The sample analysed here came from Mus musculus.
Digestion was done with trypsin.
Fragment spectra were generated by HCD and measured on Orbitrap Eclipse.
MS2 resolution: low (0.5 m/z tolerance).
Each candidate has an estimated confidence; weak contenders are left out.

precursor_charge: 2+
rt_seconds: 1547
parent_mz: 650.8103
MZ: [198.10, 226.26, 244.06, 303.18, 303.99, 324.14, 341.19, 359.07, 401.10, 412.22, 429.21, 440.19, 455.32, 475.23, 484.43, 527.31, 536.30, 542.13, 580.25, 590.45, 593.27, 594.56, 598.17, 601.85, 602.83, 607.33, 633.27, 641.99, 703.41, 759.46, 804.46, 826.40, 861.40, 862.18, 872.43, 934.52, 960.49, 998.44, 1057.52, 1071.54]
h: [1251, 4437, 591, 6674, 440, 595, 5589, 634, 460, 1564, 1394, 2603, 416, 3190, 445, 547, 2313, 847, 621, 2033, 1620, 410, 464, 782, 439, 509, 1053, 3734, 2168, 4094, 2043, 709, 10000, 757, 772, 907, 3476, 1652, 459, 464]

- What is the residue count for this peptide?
  Length: 12 residues.

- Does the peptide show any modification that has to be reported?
  No.

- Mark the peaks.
  198.10 a2; 226.26 b2; 303.18 y2; 324.14 b3-NH3; 341.19 b3; 401.10 y3-NH3; 412.22 a4; 440.19 b4; 475.23 y4; 580.25 b6-H2O; 590.45 y5; 593.27 y11-H2O 2+; 598.17 b6; 641.99 precursor-H2O 2+; 703.41 y6; 804.46 y7; 826.40 b8; 861.40 y8; 960.49 y9; 998.44 b10; 1057.52 y10-H2O

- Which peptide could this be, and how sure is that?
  {"PQDVGTLDGDQR": "confident, 99%"}

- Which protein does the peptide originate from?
  Opioid growth factor receptor (Ogfr, Q99PG2), residues 343 to 354.

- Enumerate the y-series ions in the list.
  y2, y4, y5, y6, y7, y8 and y9.

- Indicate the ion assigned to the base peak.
  The peak at m/z 861.40 is the ion y8, which here means the last 8 residues (GTLDGDQR), charge 1+.